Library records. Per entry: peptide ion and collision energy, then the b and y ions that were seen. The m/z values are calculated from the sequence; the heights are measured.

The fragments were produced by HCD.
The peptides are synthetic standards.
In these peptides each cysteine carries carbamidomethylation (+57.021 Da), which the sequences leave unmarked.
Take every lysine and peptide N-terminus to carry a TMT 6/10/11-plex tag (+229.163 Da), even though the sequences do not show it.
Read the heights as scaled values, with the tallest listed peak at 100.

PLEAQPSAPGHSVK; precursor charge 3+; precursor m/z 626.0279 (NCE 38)
#1 768.4453=100% "b5"
#2 562.3762=85% "y3"
#3 569.3496=61% "b3"
#4 376.2757=53% "y1"
#5 640.3867=51% "b4"
#6 427.2583=50% "y6 2+"
#7 853.5093=44% "y6"
#8 350.2212=39% "y4 2+"
#9 475.3441=36% "y2"
#10 756.4565=19% "y5"
#11 440.3070=18% "b2"
#12 952.5301=17% "b7"
#13 1023.5672=17% "b8"
#14 699.4351=14% "y4"
#15 378.7319=11% "y5 2+"
#16 462.7769=10% "y7 2+"
#17 924.5464=9% "y7"
#18 554.8193=8% "y9 2+"
#19 1108.6312=6% "y9"
#20 1011.5784=4% "y8"
#21 1177.6415=4% "b10"
#22 657.8538=3% "b11 2+"
#23 701.3698=2% "b12 2+"
#24 718.8884=2% "y12 2+"

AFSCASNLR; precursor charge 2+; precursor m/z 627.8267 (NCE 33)
#1 175.1190=100% "y1"
#2 301.2073=67% "b1"
#3 954.4462=47% "y8"
#4 967.4505=45% "b7"
#5 807.3777=32% "y7"
#6 766.3755=31% "b5"
#7 448.2757=29% "b2"
#8 695.3384=27% "b4"
#9 853.4075=27% "b6"
#10 535.3077=22% "b3"
#11 1080.5345=21% "b8"
#12 288.2030=18% "y2"
#13 720.3458=14% "y6"
#14 489.2780=12% "y4"
#15 560.3151=9% "y5"
#16 402.2459=5% "y3"

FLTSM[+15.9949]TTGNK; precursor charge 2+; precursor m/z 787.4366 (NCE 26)
#1 490.3187=100% "y2"
#2 1084.5505=84% "y8"
#3 377.2386=78% "b1"
#4 1197.6346=65% "y9"
#5 983.5029=59% "y7"
#6 591.3704=54% "b3"
#7 749.4355=51% "y5"
#8 648.3878=49% "y4"
#9 547.3401=41% "y3"
#10 678.4024=32% "b4"
#11 376.2757=31% "y1"
#12 1198.5975=29% "b9"
#13 926.4855=27% "b6"
#14 825.4378=23% "b5"
#15 1027.5332=23% "b7"
#16 896.4709=20% "y6"

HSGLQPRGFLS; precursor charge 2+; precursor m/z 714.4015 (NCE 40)
#1 752.4252=100% "b5"
#2 367.2291=57% "b1"
#3 1061.5739=56% "y10"
#4 624.3667=53% "b4"
#5 676.3777=36% "y6"
#6 511.2826=35% "b3"
#7 974.5418=29% "y9"
#8 376.7163=24% "b5 2+"
#9 454.2611=22% "b2"
#10 503.2932=21% "b7 2+"
#11 110.0706=17% "immonium H"
#12 605.3381=17% "b9 2+"
#13 661.8802=11% "b10 2+"
#14 531.8040=8% "b8 2+"
#15 804.4363=7% "y7"
#16 219.1339=6% "y2"
#17 849.4780=5% "b6"
#18 917.5203=5% "y8"
#19 1209.6691=3% "b9"
#20 106.0499=2% "y1"

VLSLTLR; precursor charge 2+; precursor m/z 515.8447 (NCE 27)
#1 175.1190=100% "y1"
#2 743.4865=88% "b5"
#3 702.4509=59% "y6"
#4 329.2386=40% "b1"
#5 642.4388=40% "b4"
#6 856.5705=33% "b6"
#7 529.3547=30% "b3"
#8 589.3668=19% "y5"
#9 442.3227=16% "b2"
#10 288.2030=8% "y2"
#11 502.3347=5% "y4"
#12 389.2507=3% "y3"

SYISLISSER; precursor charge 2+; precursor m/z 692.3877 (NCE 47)
#1 175.1190=100% "y1"
#2 317.2022=69% "b1"
#3 680.3817=69% "b4"
#4 480.2656=65% "b2"
#5 593.3496=43% "b3"
#6 793.4657=13% "b5"
#7 304.1616=12% "y2"
#8 391.1936=11% "y3"
#9 478.2256=10% "y4"
#10 791.4258=8% "y7"
#11 591.3097=6% "y5"
#12 704.3937=3% "y6"
#13 904.5098=3% "y8"
#14 906.5498=3% "b6"

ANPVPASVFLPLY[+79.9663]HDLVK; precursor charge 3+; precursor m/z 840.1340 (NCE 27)
#1 647.3439=100% "y8 2+"
#2 1225.7142=37% "b10"
#3 703.8859=24% "y9 2+"
#4 1293.6805=24% "y8"
#5 376.2757=18% "y1"
#6 1112.6301=18% "b9"
#7 611.3714=17% "b4"
#8 965.5618=12% "b8"
#9 965.9869=9% "b15 2+"
#10 954.5153=8% "y14 2+"
#11 415.2502=7% "b2"
#12 703.4551=7% "y4"
#13 588.4282=6% "y3"
#14 777.4202=6% "y10 2+"
#15 1022.5289=6% "b16 2+"
#16 1072.0631=6% "b17 2+"
#17 420.7607=5% "y5 2+"
#18 475.3441=5% "y2"
#19 908.4734=5% "b14 2+"
#20 542.2755=4% "y6 2+"
#21 1083.5437=4% "y6"

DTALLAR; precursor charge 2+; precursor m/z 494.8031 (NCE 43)
#1 175.1190=100% "y1"
#2 517.2819=59% "b3"
#3 630.3660=49% "b4"
#4 644.4090=27% "y6"
#5 345.1971=19% "b1"
#6 446.2448=17% "b2"
#7 246.1561=10% "y2"
#8 743.4501=10% "b5"
#9 359.2401=5% "y3"
#10 543.3613=5% "y5"
#11 472.3242=3% "y4"
#12 814.4872=3% "b6"